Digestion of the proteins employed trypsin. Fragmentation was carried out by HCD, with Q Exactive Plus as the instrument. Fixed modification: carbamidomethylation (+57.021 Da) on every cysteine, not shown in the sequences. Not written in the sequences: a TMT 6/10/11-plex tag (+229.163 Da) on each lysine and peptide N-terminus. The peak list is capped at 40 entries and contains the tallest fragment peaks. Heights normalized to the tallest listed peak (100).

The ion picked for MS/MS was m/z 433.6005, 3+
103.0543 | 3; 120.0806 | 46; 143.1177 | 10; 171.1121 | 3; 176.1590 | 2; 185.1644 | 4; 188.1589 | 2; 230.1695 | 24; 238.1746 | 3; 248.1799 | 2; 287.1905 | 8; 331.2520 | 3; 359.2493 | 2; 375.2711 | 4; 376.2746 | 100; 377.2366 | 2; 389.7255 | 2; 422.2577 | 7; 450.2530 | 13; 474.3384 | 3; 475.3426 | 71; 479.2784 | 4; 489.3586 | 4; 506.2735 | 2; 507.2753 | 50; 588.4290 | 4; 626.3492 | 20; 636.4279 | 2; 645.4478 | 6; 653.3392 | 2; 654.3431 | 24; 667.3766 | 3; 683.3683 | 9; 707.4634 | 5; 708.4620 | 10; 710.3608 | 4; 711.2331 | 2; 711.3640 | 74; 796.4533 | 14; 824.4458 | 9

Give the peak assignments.
| m/z | ion |
|---|---|
| 376.2746 | y1 +K |
| 475.3426 | y2 +V |
| 238.1746 | y2(2+) |
| 588.4290 | y3 +L |
| 645.4478 | y4 +G |
| 287.1905 | b1 +G |
| 450.2530 | b2 +Y |
| 507.2753 | b3 +G |
| 654.3431 | b4 +F |
| 711.3640 | b5 +G |
| 824.4458 | b6 +L |
| 359.2493 | y1-NH3 |
| 422.2577 | a2 |
| 479.2784 | a3 |
| 626.3492 | a4 |
| 683.3683 | a5 |
| 796.4533 | a6 |
| 143.1177 | GL-CO internal |
| 171.1121 | GL internal |
| 120.0806 | Imm-F |
| 230.1695 | cleaved tag |

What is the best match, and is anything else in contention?
GYGFGLVK
Posterior probability: 99%
Alternatives: none in contention